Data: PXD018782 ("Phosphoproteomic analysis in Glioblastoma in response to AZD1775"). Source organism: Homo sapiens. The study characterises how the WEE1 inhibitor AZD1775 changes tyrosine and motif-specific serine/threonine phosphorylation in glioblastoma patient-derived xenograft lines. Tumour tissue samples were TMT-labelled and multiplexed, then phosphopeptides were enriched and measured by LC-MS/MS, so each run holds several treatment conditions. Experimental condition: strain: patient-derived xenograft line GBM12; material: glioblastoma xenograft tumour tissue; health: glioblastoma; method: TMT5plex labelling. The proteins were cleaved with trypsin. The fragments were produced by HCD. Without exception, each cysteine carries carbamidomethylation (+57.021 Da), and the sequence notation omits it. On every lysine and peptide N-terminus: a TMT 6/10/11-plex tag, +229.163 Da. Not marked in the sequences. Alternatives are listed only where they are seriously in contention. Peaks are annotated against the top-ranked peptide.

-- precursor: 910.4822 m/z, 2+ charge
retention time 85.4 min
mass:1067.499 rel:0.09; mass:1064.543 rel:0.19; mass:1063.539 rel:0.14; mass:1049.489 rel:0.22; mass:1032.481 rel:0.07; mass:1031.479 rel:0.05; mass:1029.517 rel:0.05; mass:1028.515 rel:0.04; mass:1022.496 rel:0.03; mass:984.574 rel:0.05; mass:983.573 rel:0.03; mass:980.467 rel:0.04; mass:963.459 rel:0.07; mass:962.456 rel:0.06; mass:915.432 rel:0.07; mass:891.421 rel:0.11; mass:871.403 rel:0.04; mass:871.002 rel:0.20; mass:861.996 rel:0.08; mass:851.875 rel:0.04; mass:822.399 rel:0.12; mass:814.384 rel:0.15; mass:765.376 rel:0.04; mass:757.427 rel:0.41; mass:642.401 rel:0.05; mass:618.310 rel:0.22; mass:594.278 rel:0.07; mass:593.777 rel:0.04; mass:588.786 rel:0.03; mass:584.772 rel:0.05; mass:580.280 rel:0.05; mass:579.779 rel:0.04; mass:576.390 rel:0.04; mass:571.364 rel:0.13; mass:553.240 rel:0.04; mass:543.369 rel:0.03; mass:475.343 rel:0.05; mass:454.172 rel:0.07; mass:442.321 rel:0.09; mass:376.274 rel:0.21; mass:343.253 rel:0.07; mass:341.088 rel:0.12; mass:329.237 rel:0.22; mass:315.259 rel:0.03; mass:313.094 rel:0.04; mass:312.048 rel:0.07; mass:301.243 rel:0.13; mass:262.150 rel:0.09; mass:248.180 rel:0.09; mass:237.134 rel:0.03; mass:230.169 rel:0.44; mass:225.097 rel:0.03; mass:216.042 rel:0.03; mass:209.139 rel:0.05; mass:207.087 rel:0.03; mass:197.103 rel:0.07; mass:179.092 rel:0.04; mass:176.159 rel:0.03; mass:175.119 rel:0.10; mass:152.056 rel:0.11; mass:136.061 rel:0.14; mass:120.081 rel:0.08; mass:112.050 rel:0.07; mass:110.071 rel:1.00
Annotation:
376.274: y1+
475.343: y2+
576.390: y3+
1063.539: y6+
329.237: b1+
442.321: b2+
571.364: b3+
642.401: b4+
757.427: b5+
301.243: a1+
543.369: a3+
120.081: imm F
216.042: imm Y(ph)
230.169: whole tag
First choice: VLEADPY[Phospho]FTVK
Confidence: confident, 99%
Mods: phosphorylation on Y7 | Molecular formula: C77[13C]8H133N14[15N]2O25P | Calculated monoisotopic mass: 1818.9574 Da | Backbone bonds with an ion: 8 of 10 | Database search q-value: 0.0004 | From protein: Titin (TTN, Q8WZ42) | Species: Homo sapiens | Neutral mass: 1818.950 Da | Stretches of unproven order: P6-F8